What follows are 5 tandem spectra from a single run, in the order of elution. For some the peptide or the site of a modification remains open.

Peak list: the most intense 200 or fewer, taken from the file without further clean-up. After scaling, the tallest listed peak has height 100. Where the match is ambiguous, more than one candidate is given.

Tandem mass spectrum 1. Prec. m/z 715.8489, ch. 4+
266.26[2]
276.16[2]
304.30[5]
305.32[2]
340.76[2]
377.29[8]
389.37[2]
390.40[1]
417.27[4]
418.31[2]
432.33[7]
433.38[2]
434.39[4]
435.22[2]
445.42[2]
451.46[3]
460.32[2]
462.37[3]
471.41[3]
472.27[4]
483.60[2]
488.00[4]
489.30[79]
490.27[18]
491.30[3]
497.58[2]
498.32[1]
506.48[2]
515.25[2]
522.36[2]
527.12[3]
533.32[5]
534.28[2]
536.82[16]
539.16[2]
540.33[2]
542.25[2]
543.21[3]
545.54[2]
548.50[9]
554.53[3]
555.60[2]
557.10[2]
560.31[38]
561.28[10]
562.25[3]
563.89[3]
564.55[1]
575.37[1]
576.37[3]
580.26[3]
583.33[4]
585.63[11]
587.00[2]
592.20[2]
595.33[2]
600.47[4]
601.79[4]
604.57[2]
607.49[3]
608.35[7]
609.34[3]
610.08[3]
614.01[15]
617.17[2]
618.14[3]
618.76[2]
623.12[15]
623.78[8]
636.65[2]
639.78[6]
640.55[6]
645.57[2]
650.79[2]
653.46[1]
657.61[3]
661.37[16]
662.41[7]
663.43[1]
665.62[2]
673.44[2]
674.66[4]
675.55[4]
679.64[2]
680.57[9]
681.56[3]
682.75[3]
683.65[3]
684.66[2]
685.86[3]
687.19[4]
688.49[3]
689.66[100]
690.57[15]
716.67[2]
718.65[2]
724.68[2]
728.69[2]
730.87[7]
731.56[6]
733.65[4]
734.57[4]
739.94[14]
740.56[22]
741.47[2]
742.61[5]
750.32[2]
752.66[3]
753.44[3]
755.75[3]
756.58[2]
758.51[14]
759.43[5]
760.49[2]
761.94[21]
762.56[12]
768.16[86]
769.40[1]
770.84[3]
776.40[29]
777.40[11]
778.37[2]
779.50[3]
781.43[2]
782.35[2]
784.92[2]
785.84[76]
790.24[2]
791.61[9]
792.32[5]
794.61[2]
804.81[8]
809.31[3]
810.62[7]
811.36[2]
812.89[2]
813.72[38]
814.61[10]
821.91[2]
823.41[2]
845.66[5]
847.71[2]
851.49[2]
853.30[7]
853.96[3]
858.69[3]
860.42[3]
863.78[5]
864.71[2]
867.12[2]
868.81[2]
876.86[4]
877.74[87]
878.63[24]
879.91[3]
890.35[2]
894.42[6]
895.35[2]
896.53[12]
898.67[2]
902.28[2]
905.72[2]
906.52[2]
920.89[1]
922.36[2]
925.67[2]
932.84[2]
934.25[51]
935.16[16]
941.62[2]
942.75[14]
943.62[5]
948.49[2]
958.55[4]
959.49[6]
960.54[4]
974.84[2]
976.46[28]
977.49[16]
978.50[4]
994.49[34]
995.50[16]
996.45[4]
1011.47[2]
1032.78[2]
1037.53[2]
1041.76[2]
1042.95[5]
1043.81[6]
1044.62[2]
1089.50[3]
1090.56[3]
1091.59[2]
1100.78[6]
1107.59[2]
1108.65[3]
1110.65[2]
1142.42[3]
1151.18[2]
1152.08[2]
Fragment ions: no assignments
Rank 1: no confident match

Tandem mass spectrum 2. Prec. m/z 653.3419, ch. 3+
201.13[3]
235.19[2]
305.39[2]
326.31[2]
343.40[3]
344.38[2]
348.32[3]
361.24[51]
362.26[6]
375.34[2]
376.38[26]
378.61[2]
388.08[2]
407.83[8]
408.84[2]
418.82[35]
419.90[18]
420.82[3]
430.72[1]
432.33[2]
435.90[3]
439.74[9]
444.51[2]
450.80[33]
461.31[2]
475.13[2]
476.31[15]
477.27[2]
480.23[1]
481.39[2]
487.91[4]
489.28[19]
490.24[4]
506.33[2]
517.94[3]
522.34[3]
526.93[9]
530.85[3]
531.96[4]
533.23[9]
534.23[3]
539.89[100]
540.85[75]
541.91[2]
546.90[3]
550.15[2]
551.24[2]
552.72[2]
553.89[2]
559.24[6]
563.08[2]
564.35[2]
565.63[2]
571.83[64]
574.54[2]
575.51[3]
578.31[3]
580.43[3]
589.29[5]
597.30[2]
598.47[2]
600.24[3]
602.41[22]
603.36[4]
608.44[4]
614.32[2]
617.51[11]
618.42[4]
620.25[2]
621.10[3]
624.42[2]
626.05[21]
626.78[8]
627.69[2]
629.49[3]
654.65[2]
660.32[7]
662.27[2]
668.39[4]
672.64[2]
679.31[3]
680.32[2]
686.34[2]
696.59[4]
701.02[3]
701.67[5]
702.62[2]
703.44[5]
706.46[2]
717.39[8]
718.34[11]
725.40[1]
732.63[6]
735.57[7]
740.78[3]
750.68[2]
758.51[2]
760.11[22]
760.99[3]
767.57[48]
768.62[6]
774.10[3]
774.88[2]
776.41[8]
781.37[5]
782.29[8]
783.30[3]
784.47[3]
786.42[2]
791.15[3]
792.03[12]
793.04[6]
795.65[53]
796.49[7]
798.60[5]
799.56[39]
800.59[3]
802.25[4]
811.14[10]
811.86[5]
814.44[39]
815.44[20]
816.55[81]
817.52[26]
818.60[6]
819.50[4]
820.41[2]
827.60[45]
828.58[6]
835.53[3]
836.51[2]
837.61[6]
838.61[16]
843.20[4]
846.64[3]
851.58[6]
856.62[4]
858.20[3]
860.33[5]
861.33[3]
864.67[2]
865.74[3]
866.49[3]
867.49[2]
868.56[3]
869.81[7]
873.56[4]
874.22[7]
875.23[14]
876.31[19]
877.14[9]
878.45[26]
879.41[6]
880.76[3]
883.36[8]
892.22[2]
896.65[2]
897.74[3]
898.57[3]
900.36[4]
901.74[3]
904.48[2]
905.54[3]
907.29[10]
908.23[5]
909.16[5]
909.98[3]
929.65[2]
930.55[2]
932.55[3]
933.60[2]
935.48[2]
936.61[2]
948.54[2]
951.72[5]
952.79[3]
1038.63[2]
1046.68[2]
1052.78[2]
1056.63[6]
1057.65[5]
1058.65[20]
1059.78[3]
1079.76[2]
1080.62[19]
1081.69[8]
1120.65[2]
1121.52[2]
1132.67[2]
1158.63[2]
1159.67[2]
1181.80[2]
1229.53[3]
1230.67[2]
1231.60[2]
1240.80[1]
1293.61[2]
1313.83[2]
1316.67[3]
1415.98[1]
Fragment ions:
y(3) 361.24
y(4) 476.31
y(7) 781.37
y(8) 878.45
y(8)^2 439.74
y(14)^2 792.03
b(1) 376.38
b(2) 489.28
b(3) 602.41
b(5) 838.61
b(7) 1080.62
b(12)^2 799.56
a(1) 348.32
a(2) 461.31
y(3) M+1 362.26
y(4) M+1 477.27
b(2) M+1 490.24
b(3) M+1 603.36
y(8) M+1 879.41
b(7) M+1 1081.69
Rank 1: [iTRAQ8plex]-AILVDLEPGTM[Oxidation]DSVR and a sodium ion in place of a proton (+21.982 Da), position not fixed by the fragments
Posterior probability: 40%
Not ruled out: none of these, probability 60%

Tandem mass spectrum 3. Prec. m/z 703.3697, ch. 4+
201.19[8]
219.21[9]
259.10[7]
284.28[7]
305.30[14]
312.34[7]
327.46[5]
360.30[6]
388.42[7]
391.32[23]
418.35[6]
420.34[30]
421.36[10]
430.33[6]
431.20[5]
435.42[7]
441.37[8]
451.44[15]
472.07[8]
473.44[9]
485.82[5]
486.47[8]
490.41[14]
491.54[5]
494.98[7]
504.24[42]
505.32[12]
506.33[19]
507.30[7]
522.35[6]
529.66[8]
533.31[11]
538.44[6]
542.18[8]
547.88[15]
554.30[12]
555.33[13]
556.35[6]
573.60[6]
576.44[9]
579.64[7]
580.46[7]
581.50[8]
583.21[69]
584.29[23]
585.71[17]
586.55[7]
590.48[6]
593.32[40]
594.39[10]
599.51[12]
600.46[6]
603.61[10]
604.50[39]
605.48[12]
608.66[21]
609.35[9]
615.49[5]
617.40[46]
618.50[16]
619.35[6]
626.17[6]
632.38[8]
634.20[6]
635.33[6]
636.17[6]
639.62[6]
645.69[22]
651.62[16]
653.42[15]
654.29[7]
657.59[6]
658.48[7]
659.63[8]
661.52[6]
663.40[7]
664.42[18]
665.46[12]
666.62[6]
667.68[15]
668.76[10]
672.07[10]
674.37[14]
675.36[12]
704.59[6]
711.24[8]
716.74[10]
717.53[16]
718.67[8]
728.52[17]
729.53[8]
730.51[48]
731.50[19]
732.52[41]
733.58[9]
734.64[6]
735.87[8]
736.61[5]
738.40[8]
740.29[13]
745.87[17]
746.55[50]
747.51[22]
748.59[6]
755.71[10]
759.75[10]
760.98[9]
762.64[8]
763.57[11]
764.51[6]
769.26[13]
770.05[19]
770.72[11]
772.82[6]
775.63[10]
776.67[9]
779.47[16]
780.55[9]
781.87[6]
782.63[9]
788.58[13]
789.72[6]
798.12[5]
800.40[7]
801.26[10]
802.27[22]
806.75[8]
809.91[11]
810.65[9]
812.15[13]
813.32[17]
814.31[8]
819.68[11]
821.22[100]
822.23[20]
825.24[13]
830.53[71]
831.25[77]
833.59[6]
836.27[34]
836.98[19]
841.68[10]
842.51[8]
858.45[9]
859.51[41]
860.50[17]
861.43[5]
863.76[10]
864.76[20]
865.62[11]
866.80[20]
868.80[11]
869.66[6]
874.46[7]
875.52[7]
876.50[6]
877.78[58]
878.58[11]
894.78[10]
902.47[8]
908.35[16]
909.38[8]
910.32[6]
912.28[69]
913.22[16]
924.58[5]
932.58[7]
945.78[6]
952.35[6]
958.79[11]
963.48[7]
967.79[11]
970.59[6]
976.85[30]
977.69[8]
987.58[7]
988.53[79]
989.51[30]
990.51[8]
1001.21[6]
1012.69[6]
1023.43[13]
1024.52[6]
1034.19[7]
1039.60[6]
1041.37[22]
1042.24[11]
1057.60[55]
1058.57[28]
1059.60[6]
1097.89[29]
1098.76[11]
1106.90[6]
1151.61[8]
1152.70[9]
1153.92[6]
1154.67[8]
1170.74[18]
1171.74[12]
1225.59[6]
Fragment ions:
y(3) 391.32
y(4) 504.24
y(5) 617.40
y(6) 746.55
y(9) 1057.60
y(10) 1170.74
y(11)^2 802.27
y(12)^2 830.53
y(13)^2 912.28
y(15)^2 1041.37
b(1) 420.34
b(2) 583.21
b(3) 730.51
b(5) 988.53
b(6) 1151.61
b(8)^2 821.22
b(9)^2 877.78
b(13)^2 1097.89
a(2) 555.33
y(7) or b(4) 859.51
y(14)^2 or b(11)^2 976.85
b(1) M+1 421.36
y(4) M+1 505.32
b(2) M+1 584.29
y(5) M+1 618.50
b(3) M+1 731.50
y(6) M+1 747.51
b(5) M+1 989.51
y(9) M+1 1058.57
y(10) M+1 1171.74
Rank 1: [iTRAQ8plex]-DYFEEYGK[iTRAQ8plex]ID[Dehydrated]TIEIITDR
Posterior probability: 35%
Not ruled out: [iTRAQ8plex]-DYFEEYGK[iTRAQ8plex]IDT[Dehydrated]IEIITDR, probability 30%; [iTRAQ8plex]-DYFEEYGK[iTRAQ8plex]IDTIE[Dehydrated]IITDR, probability 20%; none of these, probability 15%
Too few site-determining ions to place the modification firmly.
Protein: Heterogeneous nuclear ribonucleoproteins A2/B1 (Hnrnpa2b1, A7VJC2)

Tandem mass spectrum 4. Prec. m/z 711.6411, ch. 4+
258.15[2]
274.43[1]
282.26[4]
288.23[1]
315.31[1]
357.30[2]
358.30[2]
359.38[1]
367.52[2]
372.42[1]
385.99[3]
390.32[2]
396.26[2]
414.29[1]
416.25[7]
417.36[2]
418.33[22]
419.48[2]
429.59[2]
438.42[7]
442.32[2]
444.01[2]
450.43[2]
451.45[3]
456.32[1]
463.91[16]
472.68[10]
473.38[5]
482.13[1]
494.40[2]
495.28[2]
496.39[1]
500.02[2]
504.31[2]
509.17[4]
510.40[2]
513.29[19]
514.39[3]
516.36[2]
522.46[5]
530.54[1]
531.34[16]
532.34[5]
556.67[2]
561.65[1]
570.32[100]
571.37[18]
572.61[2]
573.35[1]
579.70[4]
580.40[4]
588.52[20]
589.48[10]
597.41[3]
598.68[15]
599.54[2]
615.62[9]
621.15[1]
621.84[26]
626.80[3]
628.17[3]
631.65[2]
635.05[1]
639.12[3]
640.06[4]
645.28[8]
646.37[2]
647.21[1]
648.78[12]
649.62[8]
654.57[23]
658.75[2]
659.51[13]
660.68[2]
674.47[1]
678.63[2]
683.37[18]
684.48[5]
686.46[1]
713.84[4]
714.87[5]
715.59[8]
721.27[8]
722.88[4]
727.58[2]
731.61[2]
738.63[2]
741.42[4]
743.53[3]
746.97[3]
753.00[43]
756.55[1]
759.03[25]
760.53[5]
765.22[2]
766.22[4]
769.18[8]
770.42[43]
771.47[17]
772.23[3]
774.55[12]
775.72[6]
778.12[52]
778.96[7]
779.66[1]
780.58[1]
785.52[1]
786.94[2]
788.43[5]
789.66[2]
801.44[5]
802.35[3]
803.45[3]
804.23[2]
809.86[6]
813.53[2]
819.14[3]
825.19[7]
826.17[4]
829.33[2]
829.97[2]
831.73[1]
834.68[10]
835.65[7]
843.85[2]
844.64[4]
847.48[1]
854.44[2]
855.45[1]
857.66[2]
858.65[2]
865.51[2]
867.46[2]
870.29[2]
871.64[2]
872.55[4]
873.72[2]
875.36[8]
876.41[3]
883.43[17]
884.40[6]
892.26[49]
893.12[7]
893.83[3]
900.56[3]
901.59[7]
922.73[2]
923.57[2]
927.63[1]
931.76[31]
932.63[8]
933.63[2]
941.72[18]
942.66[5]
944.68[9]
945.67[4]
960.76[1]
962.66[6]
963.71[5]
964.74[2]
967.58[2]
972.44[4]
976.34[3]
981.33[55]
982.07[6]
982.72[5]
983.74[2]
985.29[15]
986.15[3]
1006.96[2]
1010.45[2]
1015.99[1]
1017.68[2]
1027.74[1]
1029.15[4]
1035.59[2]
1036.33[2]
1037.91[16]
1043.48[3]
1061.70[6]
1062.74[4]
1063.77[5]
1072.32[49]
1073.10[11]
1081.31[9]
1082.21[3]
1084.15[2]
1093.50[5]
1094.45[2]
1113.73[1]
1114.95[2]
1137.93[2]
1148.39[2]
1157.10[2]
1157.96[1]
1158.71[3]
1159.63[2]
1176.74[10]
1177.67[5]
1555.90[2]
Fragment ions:
y(4) 416.25
y(5) 513.29
y(6) 570.32
y(7) 683.37
y(8) 770.42
y(9) 883.43
y(12)^2 598.68
y(13)^2 648.78
y(15)^2 778.12
y(16)^2 834.68
y(17)^2 892.26
y(18)^2 941.72
y(19)^2 985.29
y(22)^3 753.00
b(1) 418.33
b(2) 531.34
b(3) 588.52
b(4) 659.51
b(7) 962.66
b(8) 1061.70
b(9) 1176.74
b(15)^2 931.76
b(16)^2 981.33
b(17)^2 1037.91
b(18)^2 1081.31
b(18)-H2O^2 1072.32
a(1) 390.32
b(5) or b(12)^2 774.55
y(4) M+1 417.36
b(1) M+1 419.48
y(5) M+1 514.39
b(2) M+1 532.34
y(6) M+1 571.37
b(3) M+1 589.48
b(4) M+1 660.68
y(7) M+1 684.48
y(8) M+1 771.47
y(9) M+1 884.40
b(7) M+1 963.71
b(8) M+1 1062.74
Rank 1: [iTRAQ8plex]-ILGADTSVDLEETGRVLSIGD[Dehydrated]GIAR
Posterior probability: 85%
Not ruled out: none of these, probability 15%
Explained intensity: 57%

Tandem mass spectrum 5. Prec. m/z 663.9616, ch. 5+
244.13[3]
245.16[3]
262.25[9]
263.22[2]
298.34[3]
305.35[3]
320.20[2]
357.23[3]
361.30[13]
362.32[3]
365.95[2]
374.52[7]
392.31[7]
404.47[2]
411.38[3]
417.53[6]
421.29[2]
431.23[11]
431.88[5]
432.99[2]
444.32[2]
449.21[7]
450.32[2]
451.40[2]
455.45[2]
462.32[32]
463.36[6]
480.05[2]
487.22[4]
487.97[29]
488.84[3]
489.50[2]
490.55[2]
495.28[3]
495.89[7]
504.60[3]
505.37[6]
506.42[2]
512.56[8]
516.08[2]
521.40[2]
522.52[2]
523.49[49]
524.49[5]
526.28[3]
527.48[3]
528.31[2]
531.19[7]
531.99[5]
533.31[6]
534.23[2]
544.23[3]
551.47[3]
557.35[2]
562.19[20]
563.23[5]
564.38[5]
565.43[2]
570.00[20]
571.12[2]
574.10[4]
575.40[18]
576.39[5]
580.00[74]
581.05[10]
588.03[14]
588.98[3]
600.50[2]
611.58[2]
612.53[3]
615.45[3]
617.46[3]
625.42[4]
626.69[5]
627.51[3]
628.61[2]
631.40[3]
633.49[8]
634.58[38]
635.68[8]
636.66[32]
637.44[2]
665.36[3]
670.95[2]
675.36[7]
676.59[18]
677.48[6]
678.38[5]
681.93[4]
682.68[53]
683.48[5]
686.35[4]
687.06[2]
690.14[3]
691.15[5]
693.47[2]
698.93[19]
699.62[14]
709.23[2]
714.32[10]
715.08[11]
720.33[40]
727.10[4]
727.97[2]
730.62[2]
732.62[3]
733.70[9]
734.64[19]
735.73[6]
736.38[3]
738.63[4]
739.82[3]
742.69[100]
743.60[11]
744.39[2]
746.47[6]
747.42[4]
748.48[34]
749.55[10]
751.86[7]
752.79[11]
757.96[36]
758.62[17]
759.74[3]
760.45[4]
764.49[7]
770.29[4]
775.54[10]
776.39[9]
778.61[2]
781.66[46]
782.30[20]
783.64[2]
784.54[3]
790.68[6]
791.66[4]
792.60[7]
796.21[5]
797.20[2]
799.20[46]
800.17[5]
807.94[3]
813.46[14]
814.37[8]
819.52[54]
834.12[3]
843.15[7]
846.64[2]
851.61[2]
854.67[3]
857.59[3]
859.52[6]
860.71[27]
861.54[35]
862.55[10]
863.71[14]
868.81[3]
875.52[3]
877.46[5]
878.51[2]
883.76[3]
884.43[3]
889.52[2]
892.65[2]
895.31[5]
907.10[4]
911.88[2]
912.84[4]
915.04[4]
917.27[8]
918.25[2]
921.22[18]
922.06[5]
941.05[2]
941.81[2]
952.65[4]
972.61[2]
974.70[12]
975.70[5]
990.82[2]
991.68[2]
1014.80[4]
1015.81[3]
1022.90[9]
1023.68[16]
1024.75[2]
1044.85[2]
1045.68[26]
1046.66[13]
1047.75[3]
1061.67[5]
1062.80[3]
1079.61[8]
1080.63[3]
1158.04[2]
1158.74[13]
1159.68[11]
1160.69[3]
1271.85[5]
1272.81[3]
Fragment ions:
y(2) 262.25
y(3) 361.30
y(4) 462.32
y(5) 575.40
y(10)^2 734.64
y(15)^2 1022.90
y(15)^3 682.68
y(16)^2 1079.61
y(16)^3 720.33
y(17)^3 757.96
y(18)^3 781.66
y(19)^3 819.52
b(1) 392.31
b(2) 505.37
b(3) 633.49
b(4) 748.48
b(5) 861.54
b(6) 974.70
b(6)^2 487.97
b(7) 1045.68
b(7)^2 523.49
b(8) 1158.74
b(8)^2 580.00
b(9) 1271.85
b(9)^2 636.66
y(3) M+1 362.32
y(4) M+1 463.36
b(2) M+1 506.42
y(5) M+1 576.39
b(4) M+1 749.55
b(5) M+1 862.55
b(6) M+1 975.70
b(7) M+1 1046.66
b(8) M+1 1159.68
b(9) M+1 1272.81
Rank 1: [iTRAQ8plex]-SLQDIIAILGM[Dioxidation]DELSEEDK[iTRAQ8plex]LTVSR
Posterior probability: 90%
Not ruled out: none found
Explained intensity: 42%

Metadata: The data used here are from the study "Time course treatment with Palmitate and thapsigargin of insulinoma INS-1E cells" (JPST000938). The specimen is from Rattus rattus. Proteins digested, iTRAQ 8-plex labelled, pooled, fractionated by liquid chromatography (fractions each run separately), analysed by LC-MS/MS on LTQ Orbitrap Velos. The sample: material: INS-1E insulinoma cells; strain: INS-1E. Enzymatic digestion was performed using trypsin. Mass spectrometer LTQ Orbitrap Velos, fragmentation CID. Expect fragment mass errors of up to 0.5 m/z.